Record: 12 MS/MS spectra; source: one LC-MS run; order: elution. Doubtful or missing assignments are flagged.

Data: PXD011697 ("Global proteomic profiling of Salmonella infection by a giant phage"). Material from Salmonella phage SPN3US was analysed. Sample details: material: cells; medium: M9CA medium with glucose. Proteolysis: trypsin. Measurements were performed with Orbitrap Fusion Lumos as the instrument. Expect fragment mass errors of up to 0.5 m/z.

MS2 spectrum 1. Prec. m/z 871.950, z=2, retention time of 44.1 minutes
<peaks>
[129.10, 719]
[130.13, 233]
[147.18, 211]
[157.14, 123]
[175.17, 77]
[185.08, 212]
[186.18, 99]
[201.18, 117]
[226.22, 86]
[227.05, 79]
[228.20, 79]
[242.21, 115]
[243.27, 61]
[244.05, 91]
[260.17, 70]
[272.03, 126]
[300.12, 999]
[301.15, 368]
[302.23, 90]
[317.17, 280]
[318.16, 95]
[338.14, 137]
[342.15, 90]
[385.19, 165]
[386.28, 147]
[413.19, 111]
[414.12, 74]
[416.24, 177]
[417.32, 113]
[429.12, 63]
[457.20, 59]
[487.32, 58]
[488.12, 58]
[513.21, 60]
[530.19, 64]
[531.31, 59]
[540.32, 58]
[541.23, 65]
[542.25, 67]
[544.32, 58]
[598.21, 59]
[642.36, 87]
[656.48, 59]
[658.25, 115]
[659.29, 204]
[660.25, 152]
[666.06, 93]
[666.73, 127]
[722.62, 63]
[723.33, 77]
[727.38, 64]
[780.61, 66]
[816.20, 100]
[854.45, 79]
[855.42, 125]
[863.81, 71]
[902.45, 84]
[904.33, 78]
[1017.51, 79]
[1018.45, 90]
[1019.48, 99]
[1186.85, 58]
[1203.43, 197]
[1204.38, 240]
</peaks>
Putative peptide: IADLKGQNEDQN(deam)VGIK
Chance of being right: 0.45
Alternative assignments: IADLKGQNEDQ(deam)NVGIK 0.25; IADLKGQN(deam)EDQNVGIK 0.15; IADLKGQ(deam)NEDQNVGIK 0.10
Too few site-determining ions to place the modification firmly.
Fragment annotation (top candidate):
* 129.10 = y1-H2O
* 147.18 = y1
* 157.14 = a2
* 185.08 = b2
* 242.21 = y2-H2O
* 260.17 = y2
* 272.03 = a3
* 300.12 = b3
* 317.17 = y3
* 385.19 = a4
* 413.19 = b4
* 416.24 = y4
* 531.31 = y5
* 541.23 = b5
* 642.36 = y6-NH3
* 659.29 = y6
* 666.06 = y12++
* 1017.51 = y9

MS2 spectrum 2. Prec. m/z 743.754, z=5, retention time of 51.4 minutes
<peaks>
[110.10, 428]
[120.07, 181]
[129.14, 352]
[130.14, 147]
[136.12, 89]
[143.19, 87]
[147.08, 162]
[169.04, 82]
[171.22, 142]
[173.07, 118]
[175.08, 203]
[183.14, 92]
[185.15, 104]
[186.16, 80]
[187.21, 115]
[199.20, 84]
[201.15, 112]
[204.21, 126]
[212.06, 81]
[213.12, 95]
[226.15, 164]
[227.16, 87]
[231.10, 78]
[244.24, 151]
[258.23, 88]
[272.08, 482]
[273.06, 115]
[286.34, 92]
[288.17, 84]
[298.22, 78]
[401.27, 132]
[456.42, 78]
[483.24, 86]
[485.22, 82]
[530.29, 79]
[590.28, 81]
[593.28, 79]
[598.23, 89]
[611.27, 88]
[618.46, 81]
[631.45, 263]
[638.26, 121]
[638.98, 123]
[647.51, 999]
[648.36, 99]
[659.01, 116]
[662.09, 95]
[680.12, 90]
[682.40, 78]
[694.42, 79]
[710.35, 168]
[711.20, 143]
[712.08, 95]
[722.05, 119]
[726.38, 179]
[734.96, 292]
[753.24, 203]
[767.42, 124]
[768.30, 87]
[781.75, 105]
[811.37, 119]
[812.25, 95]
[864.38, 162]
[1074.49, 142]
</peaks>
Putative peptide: REVRPPAGWEDPN(deam)GTNNSDSNGTPQAPRPVDEPR picked at isotope +1
Chance of being right: 0.65
Alternative assignments: REVRPPAGWEDPNGTNNSDSN(deam)GTPQAPRPVDEPR picked at isotope +1 0.20
Fragment annotation (top candidate):
* 129.14 = a1
* 175.08 = y1
* 201.15 = y3++
* 272.08 = y2
* 401.27 = y3
* 483.24 = y8++
* 598.23 = y5-NH3
* 631.45 = y11++ or b17+++
* 638.26 = b5
* 647.51 = b11++
* 694.42 = y6-H2O
* 710.35 = y13++
* 753.24 = b13++
* 767.42 = y14++
* 781.75 = b14++

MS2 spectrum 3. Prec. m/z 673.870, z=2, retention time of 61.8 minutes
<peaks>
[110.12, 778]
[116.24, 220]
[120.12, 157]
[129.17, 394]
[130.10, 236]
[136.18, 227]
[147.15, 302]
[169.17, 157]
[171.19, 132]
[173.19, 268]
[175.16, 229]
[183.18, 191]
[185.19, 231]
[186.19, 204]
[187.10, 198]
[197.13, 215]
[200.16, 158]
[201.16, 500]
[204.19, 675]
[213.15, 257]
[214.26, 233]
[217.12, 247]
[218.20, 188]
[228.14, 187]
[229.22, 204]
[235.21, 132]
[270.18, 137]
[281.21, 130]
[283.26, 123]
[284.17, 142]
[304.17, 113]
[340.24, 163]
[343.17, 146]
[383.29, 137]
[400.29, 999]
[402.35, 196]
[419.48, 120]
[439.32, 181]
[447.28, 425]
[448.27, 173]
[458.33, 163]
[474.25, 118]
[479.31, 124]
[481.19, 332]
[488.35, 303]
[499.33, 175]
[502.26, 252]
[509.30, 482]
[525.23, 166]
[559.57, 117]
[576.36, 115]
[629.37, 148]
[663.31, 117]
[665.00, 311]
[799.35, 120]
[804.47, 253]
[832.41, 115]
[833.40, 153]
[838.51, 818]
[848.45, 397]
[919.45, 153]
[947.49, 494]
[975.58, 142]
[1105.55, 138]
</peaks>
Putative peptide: DLE(me)HPIEVPVGK
Chance of being right: 0.90
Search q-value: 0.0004 | Stretches of unproven order: D1-L2, P5-E7, P9-V10
Fragment annotation:
* 110.12 = immonium H
* 129.17 = y1-H2O
* 147.15 = y1
* 201.16 = a2
* 204.19 = y2
* 229.22 = b2
* 383.29 = y4-NH3
* 400.29 = y4
* 488.35 = y9++
* 499.33 = y5
* 509.30 = b4
* 665.00 = parent-H2O++
* 838.51 = y8
* 848.45 = b7
* 947.49 = b8
* 975.58 = y9

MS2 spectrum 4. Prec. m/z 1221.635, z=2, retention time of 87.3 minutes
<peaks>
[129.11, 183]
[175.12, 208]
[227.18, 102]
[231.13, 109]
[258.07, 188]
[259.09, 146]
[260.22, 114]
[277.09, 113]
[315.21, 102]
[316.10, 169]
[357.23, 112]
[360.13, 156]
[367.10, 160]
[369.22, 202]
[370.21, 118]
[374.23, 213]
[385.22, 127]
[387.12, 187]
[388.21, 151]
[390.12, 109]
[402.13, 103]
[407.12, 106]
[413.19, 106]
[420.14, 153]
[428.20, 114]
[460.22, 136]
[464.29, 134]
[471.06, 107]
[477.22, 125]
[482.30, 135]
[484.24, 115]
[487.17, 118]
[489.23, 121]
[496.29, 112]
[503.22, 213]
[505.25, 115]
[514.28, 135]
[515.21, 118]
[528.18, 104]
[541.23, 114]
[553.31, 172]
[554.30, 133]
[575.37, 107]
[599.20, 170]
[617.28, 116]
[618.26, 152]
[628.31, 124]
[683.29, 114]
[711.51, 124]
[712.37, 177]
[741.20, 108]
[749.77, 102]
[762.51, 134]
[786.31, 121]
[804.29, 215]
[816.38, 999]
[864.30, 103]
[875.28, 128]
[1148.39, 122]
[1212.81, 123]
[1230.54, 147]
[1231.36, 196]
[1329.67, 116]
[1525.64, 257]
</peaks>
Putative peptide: LLM(ox)EE(me)TGIPVVVAEDPLTC(cam)VAR
Chance of being right: 0.30
Alternative assignments: LLM(ox)E(me)ETGIPVVVAEDPLTC(cam)VAR 0.05
Too few site-determining ions to place the modification firmly.
Fragment annotation (top candidate):
* 175.12 = y1
* 227.18 = b2
* 374.23 = b3
* 487.17 = y4-H2O
* 503.22 = b4
* 505.25 = y4
* 618.26 = a5
* 628.31 = b5-H2O
* 786.31 = b7-H2O
* 804.29 = b7
* 816.38 = y7
* 1212.81 = parent-H2O++
* 1230.54 = y11
* 1329.67 = y12
* 1525.64 = y14

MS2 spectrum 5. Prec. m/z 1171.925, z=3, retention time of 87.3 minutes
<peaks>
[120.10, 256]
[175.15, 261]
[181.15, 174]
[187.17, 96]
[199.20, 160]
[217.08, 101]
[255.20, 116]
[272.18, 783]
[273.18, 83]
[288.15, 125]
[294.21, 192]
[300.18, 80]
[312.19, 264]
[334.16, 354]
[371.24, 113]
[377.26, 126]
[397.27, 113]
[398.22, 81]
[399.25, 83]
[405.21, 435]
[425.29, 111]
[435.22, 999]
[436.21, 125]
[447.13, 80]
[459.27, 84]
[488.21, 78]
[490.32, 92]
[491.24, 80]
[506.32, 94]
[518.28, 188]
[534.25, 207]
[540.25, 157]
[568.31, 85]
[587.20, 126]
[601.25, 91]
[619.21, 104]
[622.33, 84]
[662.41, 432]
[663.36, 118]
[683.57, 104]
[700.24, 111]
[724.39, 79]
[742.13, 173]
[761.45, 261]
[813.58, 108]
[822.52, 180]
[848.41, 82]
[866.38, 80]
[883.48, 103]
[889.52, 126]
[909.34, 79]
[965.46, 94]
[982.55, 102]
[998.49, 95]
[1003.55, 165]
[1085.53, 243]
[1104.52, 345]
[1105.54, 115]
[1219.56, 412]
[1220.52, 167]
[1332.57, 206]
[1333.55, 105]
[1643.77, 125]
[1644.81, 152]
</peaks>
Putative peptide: ADFAITVE(me)HSPSNVTDATPTLLDTNQVQVYPR
Chance of being right: 0.85
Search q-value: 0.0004 | Stretches of unproven order: A1-D2, V7-H9, P11-V14, T15-T18, P19-L21
Fragment annotation:
* 120.10 = immonium F
* 175.15 = y1
* 187.17 = b2
* 255.20 = y2-NH3
* 272.18 = y2
* 334.16 = b3
* 405.21 = b4
* 435.22 = y3
* 436.21 = y3 M+1
* 490.32 = a5
* 518.28 = b5
* 534.25 = y4
* 619.21 = b6
* 662.41 = y5
* 663.36 = y5 M+1
* 742.13 = b14++
* 761.45 = y6
* 822.52 = y14++
* 889.52 = y7
* 998.49 = b9
* 1003.55 = y8
* 1085.53 = b10
* 1104.52 = y9
* 1105.54 = y9 M+1
* 1219.56 = y10
* 1220.52 = y10 M+1
* 1332.57 = y11
* 1333.55 = y11 M+1
* 1643.77 = y14
* 1644.81 = y14 M+1

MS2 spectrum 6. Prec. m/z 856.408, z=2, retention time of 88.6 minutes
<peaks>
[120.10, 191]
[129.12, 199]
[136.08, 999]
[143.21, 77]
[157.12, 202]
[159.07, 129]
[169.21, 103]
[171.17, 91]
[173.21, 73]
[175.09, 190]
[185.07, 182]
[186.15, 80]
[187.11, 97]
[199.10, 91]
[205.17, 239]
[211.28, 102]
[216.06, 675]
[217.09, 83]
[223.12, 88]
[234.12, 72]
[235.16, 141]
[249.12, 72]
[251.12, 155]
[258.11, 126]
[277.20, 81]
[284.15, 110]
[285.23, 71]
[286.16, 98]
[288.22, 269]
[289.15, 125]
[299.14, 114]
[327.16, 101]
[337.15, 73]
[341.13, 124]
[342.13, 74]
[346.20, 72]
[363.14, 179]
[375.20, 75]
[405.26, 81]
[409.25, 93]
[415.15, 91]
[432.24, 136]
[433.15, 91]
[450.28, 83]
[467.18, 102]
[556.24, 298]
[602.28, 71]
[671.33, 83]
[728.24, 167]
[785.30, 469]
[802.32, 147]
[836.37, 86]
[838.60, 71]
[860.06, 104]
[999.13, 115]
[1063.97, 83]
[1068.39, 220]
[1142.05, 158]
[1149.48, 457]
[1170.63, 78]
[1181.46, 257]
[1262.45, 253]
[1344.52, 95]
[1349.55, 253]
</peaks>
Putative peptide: TNFSLN(-nh3)GPLGGDFSFR
Chance of being right: 0.70
Fragment annotation:
* 120.10 = immonium F
* 157.12 = y1-H2O
* 175.09 = y1
* 199.10 = b2-NH3
* 216.06 = b2
* 346.20 = b3-NH3
* 363.14 = b3
* 409.25 = y3
* 432.24 = b4-H2O
* 556.24 = y4
* 671.33 = y5
* 728.24 = y6
* 785.30 = y7
* 1149.48 = y11
* 1262.45 = y12
* 1349.55 = y13

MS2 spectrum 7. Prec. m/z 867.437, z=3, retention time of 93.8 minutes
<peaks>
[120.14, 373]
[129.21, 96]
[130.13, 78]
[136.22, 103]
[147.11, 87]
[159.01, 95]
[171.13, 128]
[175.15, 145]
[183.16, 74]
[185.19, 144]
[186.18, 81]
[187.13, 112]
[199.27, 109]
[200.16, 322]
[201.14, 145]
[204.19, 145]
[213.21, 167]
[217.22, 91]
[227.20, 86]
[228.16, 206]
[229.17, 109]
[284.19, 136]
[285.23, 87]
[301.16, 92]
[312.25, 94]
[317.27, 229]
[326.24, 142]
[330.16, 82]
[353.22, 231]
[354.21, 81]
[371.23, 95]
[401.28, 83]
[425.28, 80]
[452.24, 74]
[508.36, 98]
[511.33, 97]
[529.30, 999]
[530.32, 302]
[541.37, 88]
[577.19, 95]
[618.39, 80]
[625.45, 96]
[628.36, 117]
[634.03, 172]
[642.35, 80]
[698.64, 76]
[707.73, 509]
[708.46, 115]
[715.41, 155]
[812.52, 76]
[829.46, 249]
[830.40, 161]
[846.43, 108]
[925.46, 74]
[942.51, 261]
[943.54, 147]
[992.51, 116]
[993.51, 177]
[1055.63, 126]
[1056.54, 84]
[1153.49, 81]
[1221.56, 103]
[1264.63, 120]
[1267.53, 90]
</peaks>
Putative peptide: N(deam)IMEAHGLTNANFMIINSVPDLGK
Chance of being right: 0.70
Alternative assignments: NIMEAHGLTN(deam)ANFMIINSVPDLGK 0.20
Too few site-determining ions to place the modification firmly.
Fragment annotation (top candidate):
* 120.14 = immonium F
* 147.11 = y1
* 187.13 = y2-NH3
* 204.19 = y2
* 317.27 = y3
* 425.28 = b8-H2O++
* 511.33 = y5-H2O
* 529.30 = y5
* 530.32 = y5 M+1
* 577.19 = b11++
* 625.45 = b12-H2O++
* 628.36 = y6
* 707.73 = b13++
* 715.41 = y7
* 812.52 = y8-NH3
* 829.46 = y8
* 830.40 = y8 M+1
* 925.46 = y9-NH3
* 942.51 = y9
* 1055.63 = y10
* 1153.49 = b11
* 1267.53 = b12

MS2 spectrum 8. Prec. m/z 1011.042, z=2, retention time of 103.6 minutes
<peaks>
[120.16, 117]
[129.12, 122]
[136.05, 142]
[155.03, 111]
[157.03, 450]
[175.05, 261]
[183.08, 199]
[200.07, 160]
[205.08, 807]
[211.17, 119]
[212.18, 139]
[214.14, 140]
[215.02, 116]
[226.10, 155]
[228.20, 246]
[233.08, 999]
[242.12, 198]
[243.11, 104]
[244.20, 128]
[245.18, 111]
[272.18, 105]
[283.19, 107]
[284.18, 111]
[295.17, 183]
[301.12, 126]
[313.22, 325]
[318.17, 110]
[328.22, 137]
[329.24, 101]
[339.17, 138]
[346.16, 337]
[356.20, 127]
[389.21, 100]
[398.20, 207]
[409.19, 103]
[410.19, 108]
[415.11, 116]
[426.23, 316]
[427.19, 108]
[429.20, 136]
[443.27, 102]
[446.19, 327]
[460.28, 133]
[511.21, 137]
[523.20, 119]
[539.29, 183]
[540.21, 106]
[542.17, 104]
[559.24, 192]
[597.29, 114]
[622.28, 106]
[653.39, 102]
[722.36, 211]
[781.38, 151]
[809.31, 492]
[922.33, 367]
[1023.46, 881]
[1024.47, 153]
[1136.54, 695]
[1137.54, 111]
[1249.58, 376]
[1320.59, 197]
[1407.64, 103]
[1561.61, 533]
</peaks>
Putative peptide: TMLNPGSALLTLSYLGAE(me)R
Chance of being right: 0.90
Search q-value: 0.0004 | Stretches of unproven order: T1-M2, P5-G6, A17-E18
Fragment annotation:
* 136.05 = immonium Y
* 157.03 = y1-H2O
* 175.05 = y1
* 205.08 = a2
* 233.08 = b2
* 301.12 = y2-NH3
* 318.17 = y2 or a3
* 328.22 = b3-H2O
* 346.16 = b3
* 389.21 = y3
* 429.20 = y4-NH3
* 443.27 = b4-NH3
* 446.19 = y4
* 460.28 = b4
* 539.29 = b5-H2O
* 542.17 = y5-NH3
* 559.24 = y5
* 597.29 = b6-NH3
* 722.36 = y6
* 781.38 = y15++
* 809.31 = y7
* 922.33 = y8
* 1023.46 = y9
* 1024.47 = y9 M+1
* 1136.54 = y10
* 1137.54 = y10 M+1
* 1249.58 = y11
* 1320.59 = y12
* 1407.64 = y13
* 1561.61 = y15

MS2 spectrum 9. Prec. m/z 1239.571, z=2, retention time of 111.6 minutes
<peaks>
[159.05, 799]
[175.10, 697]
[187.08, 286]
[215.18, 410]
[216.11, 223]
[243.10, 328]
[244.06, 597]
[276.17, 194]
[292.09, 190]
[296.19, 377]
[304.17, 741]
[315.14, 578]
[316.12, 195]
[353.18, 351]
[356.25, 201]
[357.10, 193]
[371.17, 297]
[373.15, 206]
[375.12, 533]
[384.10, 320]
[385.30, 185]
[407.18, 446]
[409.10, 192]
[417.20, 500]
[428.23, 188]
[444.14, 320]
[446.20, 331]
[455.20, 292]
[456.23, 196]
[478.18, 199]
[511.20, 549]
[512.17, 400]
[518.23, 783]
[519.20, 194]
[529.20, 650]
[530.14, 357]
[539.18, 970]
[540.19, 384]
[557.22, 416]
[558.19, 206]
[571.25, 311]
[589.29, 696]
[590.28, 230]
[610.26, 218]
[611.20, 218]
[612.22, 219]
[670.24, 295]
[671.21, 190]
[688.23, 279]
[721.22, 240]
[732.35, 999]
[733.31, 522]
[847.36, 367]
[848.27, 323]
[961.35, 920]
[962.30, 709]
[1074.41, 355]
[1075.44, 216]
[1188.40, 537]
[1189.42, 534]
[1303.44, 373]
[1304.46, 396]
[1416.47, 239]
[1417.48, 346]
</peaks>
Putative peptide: ELAGWMC(cam)DVLDNINDE(me)ATIER
Chance of being right: 0.90
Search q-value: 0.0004 | Stretches of unproven order: E1-L2, A3-G4, C7-L10, I13-N14
Fragment annotation:
* 159.05 = immonium W
* 175.10 = y1
* 215.18 = a2
* 243.10 = b2
* 296.19 = b3-H2O
* 304.17 = y2
* 353.18 = b4-H2O
* 371.17 = b4
* 417.20 = y3
* 518.23 = y4
* 519.20 = y4 M+1
* 529.20 = a5
* 539.18 = b5-H2O
* 540.19 = b5-H2O M+1
* 557.22 = b5
* 558.19 = b5 M+1
* 589.29 = y5
* 590.28 = y5 M+1
* 670.24 = b6-H2O
* 688.23 = b6
* 732.35 = y6
* 733.31 = y6 M+1
* 847.36 = y7
* 961.35 = y8 or y16++
* 1074.41 = y9
* 1075.44 = y9 M+1
* 1188.40 = y10
* 1303.44 = y11

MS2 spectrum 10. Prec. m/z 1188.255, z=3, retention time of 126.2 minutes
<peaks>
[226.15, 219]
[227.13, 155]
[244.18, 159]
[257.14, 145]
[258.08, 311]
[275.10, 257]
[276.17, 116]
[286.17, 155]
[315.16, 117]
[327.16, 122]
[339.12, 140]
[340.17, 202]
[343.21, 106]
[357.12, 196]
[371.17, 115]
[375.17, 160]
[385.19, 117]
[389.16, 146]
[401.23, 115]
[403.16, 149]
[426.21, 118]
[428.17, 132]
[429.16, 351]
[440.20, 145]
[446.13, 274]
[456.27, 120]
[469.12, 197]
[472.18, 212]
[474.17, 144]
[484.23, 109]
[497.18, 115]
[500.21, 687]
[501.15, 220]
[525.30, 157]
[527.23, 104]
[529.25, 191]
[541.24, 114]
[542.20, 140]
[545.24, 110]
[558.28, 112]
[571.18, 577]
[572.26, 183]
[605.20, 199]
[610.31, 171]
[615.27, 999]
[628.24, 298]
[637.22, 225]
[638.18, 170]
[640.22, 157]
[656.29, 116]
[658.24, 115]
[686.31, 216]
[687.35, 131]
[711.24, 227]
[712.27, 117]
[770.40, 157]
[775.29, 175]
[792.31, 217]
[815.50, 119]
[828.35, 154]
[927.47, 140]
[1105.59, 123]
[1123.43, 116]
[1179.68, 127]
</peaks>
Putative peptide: unassigned

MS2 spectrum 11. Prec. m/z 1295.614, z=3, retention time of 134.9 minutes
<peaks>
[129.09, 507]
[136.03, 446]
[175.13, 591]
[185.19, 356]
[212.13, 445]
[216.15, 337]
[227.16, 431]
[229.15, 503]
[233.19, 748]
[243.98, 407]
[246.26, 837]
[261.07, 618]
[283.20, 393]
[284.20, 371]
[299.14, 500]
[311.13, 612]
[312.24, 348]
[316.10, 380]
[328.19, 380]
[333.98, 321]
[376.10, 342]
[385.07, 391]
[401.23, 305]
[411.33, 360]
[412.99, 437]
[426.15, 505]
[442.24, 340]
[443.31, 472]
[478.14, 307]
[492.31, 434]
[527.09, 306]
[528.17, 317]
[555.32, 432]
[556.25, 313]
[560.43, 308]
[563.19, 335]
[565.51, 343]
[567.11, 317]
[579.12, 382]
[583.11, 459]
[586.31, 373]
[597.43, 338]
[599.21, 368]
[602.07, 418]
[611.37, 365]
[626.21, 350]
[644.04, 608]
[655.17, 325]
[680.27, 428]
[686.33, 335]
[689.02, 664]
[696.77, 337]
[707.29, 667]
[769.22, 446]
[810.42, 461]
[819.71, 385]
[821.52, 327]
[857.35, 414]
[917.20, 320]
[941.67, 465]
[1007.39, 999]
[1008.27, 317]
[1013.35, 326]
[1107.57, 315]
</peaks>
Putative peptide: LMPNVAAFNSDNPANPYMEGEVNLGMVWNGSAFVAR picked at isotope +2
Chance of being right: 0.85
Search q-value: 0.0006 | Stretches of unproven order: L1-V5, A7-V27, G30-S31, F33-V34
Fragment annotation:
* 136.03 = immonium Y
* 175.13 = y1
* 246.26 = y2
* 492.31 = y4
* 555.32 = b5
* 563.19 = y5
* 626.21 = b6
* 707.29 = y7
* 821.52 = y8
* 1007.39 = y9
* 1008.27 = y9 M+1

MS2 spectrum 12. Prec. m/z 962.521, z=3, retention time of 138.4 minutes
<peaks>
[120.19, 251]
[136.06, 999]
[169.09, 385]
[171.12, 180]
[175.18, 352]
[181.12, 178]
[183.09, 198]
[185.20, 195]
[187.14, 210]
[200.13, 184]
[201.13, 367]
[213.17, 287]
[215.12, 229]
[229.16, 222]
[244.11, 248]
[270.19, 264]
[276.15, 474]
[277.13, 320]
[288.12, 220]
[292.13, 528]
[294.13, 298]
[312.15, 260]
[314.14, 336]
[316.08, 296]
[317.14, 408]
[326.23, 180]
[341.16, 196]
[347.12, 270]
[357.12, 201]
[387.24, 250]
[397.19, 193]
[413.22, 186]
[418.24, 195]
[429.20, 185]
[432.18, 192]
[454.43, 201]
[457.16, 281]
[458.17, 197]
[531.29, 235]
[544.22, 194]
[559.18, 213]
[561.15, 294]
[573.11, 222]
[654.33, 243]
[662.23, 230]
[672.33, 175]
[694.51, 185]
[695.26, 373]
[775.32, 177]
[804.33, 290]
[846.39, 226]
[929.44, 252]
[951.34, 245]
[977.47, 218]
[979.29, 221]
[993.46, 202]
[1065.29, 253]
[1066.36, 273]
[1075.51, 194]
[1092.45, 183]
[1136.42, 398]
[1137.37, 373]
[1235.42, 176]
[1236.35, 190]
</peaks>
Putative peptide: IVLMHTPAVLTETVADTVM(ox)ALMLATAR picked at isotope +1
Chance of being right: 0.99
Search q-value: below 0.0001 | Stretches of unproven order: I1-V2, H5-T6, P7-A8, V9-L10, T11-T17, M19-A20, T25-A26
Fragment annotation:
* 175.18 = y1
* 185.20 = a2
* 213.17 = b2
* 229.16 = y2-NH3 or b4++
* 326.23 = b3
* 347.12 = y3
* 418.24 = y4
* 429.20 = a4
* 432.18 = b8++
* 457.16 = b4
* 531.29 = y5
* 662.23 = y6
* 695.26 = b6
* 775.32 = y7
* 846.39 = y8 or b16++
* 993.46 = y9
* 1075.51 = b10
* 1092.45 = y10